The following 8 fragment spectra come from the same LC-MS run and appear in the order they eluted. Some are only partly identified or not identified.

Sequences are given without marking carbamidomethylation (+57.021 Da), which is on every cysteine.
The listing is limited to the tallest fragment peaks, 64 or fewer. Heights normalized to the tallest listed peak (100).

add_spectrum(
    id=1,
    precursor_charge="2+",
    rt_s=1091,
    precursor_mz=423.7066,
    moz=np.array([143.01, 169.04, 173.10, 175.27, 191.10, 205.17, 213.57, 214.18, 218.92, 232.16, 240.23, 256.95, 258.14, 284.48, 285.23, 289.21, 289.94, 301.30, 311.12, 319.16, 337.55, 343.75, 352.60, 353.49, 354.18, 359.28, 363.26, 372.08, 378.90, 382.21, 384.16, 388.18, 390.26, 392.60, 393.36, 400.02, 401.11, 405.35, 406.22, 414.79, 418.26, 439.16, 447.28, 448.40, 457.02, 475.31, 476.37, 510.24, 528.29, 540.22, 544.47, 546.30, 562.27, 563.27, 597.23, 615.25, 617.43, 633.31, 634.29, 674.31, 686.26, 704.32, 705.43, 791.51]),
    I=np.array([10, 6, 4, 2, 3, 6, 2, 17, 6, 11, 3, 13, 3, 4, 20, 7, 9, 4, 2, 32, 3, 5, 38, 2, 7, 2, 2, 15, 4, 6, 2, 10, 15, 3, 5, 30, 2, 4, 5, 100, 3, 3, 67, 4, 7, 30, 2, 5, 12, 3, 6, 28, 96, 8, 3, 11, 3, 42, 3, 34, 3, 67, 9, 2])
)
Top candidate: AAAASGEGGR
Probability correct: 99%
Error: -0.6 ppm
Matched intensity: 59%
Cleavages seen: 8 of 9
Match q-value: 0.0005
Termini: one end was not made by the enzyme
Labelled peaks: b2 at 143.01, b3 at 214.18, y2 at 232.16, b4 at 285.23, y3 at 289.21, y8++ at 352.60, b5-H2O at 354.18, b5 at 372.08, y9++ at 388.18, parent-H2O++ at 414.79, y4 at 418.26, y5 at 475.31, y5 M+1 at 476.37, b7-H2O at 540.22, y6 at 562.27, y6 M+1 at 563.27, b8-H2O at 597.23, b8 at 615.25, y7 at 633.31, y7 M+1 at 634.29, y8-H2O at 686.26, y8 at 704.32, y8 M+1 at 705.43

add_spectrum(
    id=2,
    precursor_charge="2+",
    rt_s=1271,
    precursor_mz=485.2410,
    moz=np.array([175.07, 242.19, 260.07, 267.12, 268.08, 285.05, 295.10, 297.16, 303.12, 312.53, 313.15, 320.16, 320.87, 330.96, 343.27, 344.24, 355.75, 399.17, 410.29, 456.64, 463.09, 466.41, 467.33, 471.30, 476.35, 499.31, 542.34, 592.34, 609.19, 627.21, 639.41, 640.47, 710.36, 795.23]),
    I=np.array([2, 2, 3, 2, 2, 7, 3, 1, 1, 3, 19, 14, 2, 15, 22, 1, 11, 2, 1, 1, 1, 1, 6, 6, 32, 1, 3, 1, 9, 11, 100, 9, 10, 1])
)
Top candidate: GN[+0.9840]SAPAQPAR
Probability correct: 98%
Error: -0.1 ppm
Matched intensity: 87%
Cleavages seen: 6 of 9
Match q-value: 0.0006
Labelled peaks: y1 at 175.07, b3 at 260.07, b4-H2O at 313.15, y6++ at 320.16, b4 at 330.96, y3 at 343.27, y7++ at 355.75, y4 at 471.30, parent-H2O++ at 476.35, y5 at 542.34, b7-H2O at 609.19, b7 at 627.21, y6 at 639.41, y6 M+1 at 640.47, y7 at 710.36

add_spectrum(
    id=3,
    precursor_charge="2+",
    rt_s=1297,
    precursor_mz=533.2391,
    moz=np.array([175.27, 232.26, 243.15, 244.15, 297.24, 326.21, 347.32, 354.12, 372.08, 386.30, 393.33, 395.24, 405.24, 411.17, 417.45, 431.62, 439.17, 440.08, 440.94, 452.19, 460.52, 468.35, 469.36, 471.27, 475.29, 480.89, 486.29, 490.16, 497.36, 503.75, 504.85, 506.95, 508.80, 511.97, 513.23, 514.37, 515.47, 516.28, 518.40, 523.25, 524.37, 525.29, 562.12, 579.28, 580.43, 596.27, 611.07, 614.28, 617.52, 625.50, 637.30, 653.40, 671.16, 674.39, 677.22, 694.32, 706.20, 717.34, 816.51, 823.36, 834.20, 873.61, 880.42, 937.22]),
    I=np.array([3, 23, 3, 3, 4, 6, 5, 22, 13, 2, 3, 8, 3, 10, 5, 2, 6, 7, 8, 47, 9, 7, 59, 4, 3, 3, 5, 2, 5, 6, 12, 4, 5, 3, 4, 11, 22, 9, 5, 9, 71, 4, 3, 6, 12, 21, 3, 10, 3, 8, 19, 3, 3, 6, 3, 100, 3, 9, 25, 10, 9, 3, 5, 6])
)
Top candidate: GAGGEGGQGYGR
Probability correct: 99%
Error: +0.1 ppm
Matched intensity: 64%
Cleavages seen: 10 of 11
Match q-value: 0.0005
Termini: one end was not made by the enzyme
Labelled peaks: y2 at 232.26, b4 at 243.15, b5-H2O at 354.12, b5 at 372.08, y3 at 395.24, b6-H2O at 411.17, y4 at 452.19, y10++ at 469.36, b7 at 486.29, y11++ at 504.85, parent-H2O++ at 524.37, y5 at 580.43, b8-H2O at 596.27, b8 at 614.28, y6 at 637.30, y7 at 694.32, y8 at 823.36, b10 at 834.20, y9 at 880.42

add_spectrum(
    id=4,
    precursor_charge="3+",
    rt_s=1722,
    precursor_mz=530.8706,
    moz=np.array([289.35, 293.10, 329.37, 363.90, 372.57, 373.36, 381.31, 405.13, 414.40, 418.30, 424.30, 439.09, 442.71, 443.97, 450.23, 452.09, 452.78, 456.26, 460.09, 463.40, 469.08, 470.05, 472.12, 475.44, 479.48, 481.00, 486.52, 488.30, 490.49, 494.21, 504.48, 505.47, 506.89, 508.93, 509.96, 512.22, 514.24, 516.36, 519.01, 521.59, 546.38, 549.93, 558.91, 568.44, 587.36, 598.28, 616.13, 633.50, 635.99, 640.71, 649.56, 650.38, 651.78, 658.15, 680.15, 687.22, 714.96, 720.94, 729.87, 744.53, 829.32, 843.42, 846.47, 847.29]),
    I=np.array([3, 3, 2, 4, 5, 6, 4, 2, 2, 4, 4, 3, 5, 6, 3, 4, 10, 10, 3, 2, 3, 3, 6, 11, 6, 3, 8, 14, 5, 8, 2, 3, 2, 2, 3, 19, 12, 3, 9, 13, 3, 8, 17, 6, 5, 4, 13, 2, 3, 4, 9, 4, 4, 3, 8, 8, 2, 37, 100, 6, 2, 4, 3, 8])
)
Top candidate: KVTDN[+0.9840]GQCACYCN
Probability correct: 95%
Error: -0.6 ppm
Matched intensity: 43%
Cleavages seen: 6 of 12
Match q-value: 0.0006
Labelled peaks: y2 at 293.10, b8++ at 452.78, y3 at 456.26, b9++ at 488.30, y4 at 616.13, b11++ at 649.56, y5 at 687.22, b12-H2O++ at 720.94, b12++ at 729.87, y6 at 847.29

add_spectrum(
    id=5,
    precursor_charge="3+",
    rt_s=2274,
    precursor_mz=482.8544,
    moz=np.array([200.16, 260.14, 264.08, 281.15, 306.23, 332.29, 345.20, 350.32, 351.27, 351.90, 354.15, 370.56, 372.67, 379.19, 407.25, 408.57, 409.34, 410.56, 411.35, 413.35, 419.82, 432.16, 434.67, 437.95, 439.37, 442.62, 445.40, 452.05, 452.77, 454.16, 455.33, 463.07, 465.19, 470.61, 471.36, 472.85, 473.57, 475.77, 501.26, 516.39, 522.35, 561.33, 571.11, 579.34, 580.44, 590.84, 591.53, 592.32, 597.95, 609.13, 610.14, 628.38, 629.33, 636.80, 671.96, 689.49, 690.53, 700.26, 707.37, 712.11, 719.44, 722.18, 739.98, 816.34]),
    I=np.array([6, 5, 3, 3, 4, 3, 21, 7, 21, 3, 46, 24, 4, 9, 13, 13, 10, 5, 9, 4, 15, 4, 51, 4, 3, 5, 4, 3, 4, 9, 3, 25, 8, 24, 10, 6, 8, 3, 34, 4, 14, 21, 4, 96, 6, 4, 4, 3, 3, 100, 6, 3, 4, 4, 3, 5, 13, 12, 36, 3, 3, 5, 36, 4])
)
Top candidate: SM[+15.9949]QDMMQGDTMR
Probability correct: 95%
Close rivals: SMQDM[+15.9949]MQGDTMR (prob. 5%)
Same sequence; the site is what is uncertain.
Error: +0.4 ppm
Matched intensity: 59%
Cleavages seen: 6 of 11
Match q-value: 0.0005
Termini: one end was not made by the enzyme
Labelled peaks (top candidate): y2 at 306.23, b3-H2O or y6-H2O++ at 345.20, y6++ at 354.15, b6++ at 370.56, y3 at 407.25, y7++ at 419.82, b7++ at 434.67, b8-H2O++ at 454.16, b8++ at 463.07, y4 at 522.35, y5-H2O at 561.33, y5 at 579.34, y5 M+1 at 580.44, b5 at 609.13, b5 M+1 at 610.14, y6 at 707.37

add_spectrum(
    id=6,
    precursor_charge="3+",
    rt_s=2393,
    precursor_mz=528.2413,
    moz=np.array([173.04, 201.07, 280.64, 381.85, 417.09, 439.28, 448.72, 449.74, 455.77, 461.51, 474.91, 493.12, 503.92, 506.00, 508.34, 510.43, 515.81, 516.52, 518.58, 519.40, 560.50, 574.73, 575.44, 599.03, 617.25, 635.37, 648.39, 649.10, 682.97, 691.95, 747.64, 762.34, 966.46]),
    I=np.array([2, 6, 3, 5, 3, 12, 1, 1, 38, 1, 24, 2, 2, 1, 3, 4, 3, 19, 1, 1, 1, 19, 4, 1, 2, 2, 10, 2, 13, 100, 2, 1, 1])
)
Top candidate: AESFSIAN[+0.9840]SDGN[+0.9840]GRR
Probability correct: 98%
Error: +0.1 ppm
Matched intensity: 81%
Cleavages seen: 7 of 14
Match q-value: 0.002
Labelled peaks: b2 at 201.07, y5++ at 280.64, y7++ at 381.85, b4-H2O at 417.09, y8++ at 439.28, y13-H2O+++ at 455.77, y9++ at 474.91, y11++ at 574.73, b6-H2O at 617.25, y12++ at 648.39, y13-H2O++ at 682.97, y13++ at 691.95, y7 at 762.34

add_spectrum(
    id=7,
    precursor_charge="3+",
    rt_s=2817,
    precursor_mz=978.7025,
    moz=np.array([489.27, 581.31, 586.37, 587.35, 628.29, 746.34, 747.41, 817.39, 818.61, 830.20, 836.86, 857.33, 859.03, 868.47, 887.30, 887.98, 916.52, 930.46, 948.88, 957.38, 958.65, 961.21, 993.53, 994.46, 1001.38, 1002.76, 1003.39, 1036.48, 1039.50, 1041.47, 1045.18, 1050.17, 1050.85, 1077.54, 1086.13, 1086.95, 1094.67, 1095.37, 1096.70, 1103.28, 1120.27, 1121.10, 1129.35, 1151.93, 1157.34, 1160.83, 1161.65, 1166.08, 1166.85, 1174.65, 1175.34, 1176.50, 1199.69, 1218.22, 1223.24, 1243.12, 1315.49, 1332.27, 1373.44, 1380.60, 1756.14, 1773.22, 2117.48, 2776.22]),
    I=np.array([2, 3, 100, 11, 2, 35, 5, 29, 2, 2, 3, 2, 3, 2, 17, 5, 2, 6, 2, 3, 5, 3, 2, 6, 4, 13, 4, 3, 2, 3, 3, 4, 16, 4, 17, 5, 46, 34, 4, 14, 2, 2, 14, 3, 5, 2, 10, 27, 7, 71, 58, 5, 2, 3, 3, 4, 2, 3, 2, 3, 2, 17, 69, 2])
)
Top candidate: NN[+0.9840]GYCSCSCNGGGGGGNVCAIACPPGCR
Probability correct: 50%
Close rivals: NNGYCSCSCN[+0.9840]GGGGGGNVCAIACPPGCR (prob. 35%); N[+0.9840]NGYCSCSCNGGGGGGNVCAIACPPGCR (prob. 5%)
Same sequence; the site is what is uncertain.
Labelled peaks (top candidate): y4 at 489.27, y10++ at 581.31, y5 at 586.37, y5 M+1 at 587.35, y6 at 746.34, y6 M+1 at 747.41, y7 at 817.39, b7 at 857.33, y18++ at 859.03, b18++ at 887.30, y8 at 930.46, y9 at 1001.38, b20++ at 1002.76, y21++ at 1039.50, b21-H2O++ or b21-NH3++ at 1050.85, b22-H2O++ at 1086.13, b22++ at 1094.67, y10 at 1161.65, b23-H2O++ at 1166.08, b23++ at 1174.65, b10 at 1218.22, y24++ at 1243.12, b12 at 1332.27, b27++ at 1380.60, b21 at 2117.48

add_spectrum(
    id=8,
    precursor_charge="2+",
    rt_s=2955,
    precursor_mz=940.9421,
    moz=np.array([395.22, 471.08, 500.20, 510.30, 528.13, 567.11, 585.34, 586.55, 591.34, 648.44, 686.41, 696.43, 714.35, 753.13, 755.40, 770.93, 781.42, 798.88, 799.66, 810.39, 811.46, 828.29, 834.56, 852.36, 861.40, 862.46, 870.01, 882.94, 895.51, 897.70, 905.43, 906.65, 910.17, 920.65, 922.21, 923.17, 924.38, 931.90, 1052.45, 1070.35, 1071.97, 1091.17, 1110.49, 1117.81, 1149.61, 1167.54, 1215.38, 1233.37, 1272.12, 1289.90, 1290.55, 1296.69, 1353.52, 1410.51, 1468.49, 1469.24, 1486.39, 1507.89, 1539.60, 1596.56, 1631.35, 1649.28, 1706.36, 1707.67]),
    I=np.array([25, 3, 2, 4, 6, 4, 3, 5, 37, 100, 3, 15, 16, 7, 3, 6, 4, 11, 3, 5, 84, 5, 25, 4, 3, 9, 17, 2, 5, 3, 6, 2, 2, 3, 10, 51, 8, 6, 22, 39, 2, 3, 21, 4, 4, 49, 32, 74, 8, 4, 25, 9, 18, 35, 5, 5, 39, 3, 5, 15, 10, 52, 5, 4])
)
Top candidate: AAAAGEGGEGGIEYGPVYGR
Probability correct: 99%
Error: -0.2 ppm
Matched intensity: 79%
Cleavages seen: 15 of 19
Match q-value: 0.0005
Termini: one end was not made by the enzyme
Labelled peaks: y3 at 395.22, b6 at 471.08, a7 at 500.20, b7-H2O at 510.30, b7 at 528.13, b8-H2O at 567.11, b8 at 585.34, y5 at 591.34, y6 at 648.44, a9 at 686.41, b9-H2O at 696.43, b9 at 714.35, b10-H2O at 753.13, y16++ at 798.88, b11-H2O at 810.39, y7 at 811.46, b11 at 828.29, y17++ at 834.56, y18++ at 870.01, y19++ at 905.43, y8-H2O at 922.21, parent-H2O++ at 931.90, b13-H2O at 1052.45, b13 at 1070.35, y10 at 1110.49, y11-H2O at 1149.61, y11 at 1167.54, b14-H2O at 1215.38, b14 at 1233.37, b15 at 1290.55, y12 at 1296.69, y13 at 1353.52, y14 at 1410.51, b17-H2O at 1468.49, b17 at 1486.39, y15 at 1539.60, y16 at 1596.56

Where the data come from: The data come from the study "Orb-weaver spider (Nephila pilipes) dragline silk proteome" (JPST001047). organism=Nephila pilipes. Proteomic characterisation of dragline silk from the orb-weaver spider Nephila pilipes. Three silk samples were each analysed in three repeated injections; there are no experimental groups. Experimental condition: material: dragline silk. The protease used was trypsin. Data acquired on LTQ Orbitrap. Expect fragment mass errors of up to 0.5 m/z.